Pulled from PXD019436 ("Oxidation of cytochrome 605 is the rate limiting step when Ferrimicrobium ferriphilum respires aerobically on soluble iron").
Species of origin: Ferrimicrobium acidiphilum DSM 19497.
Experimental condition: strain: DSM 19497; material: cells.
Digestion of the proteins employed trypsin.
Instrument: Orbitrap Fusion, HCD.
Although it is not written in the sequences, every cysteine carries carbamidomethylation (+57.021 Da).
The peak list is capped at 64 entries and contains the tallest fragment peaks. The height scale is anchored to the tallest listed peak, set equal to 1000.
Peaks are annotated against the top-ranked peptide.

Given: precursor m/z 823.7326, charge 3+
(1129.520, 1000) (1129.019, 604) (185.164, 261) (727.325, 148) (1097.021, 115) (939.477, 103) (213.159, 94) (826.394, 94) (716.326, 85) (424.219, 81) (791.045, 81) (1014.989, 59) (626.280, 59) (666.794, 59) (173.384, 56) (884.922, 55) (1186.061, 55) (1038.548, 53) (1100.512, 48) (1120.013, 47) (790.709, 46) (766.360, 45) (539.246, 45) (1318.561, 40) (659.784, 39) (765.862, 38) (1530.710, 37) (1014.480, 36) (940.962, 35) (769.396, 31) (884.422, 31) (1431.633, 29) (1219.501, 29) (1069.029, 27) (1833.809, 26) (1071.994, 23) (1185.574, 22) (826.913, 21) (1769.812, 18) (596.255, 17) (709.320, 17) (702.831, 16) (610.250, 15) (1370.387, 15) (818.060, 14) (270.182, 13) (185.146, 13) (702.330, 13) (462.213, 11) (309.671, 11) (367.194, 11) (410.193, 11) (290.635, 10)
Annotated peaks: y3 (367.194), y4 (424.219), y5 (539.246), y6 (626.280), y7 (727.325), y8 (826.394), y9 (939.477), y10 (1038.548), y14 2+ (769.396), y15 2+ (826.913), y16 2+ (884.422), y17 2+ (940.962), y18 2+ (1014.480), y19 2+ (1071.994), y20 2+ (1100.512), y21 2+ (1129.019), y22 2+ (1185.574), y22 3+ (790.709), b2 (213.159), b3 (270.182), b12 2+ (666.794), b13 (1431.633), b13 2+ (716.326), b14 (1530.710), b14 2+ (765.862), y7-H2O (709.320), y21-CH4SO 2+ (1097.021), y21-H2O 2+ (1120.013), b19-NH3 2+ (1014.989), a2 (185.164), prec-NH3 3+ (818.060), b14 2+ M+1 (766.360), y22 3+ M+1 (791.045), y16 2+ M+1 (884.922), y21 2+ M+1 (1129.520)
Possible identities:
1. VIGGDM[Oxidation]LDDDREVVLVTSN[Deamidated]GYGK - 0.98
Modifications: oxidation on M6 and deamidation on N19 | Formula: C104H169N27O40S | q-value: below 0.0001 | Source protein: DNA topoisomerase (ATP-hydrolyzing) (gyrA, A0A0D8FTI6) | Location: 703-725 | Stretches of unproven order: D10-E12, Y21-K23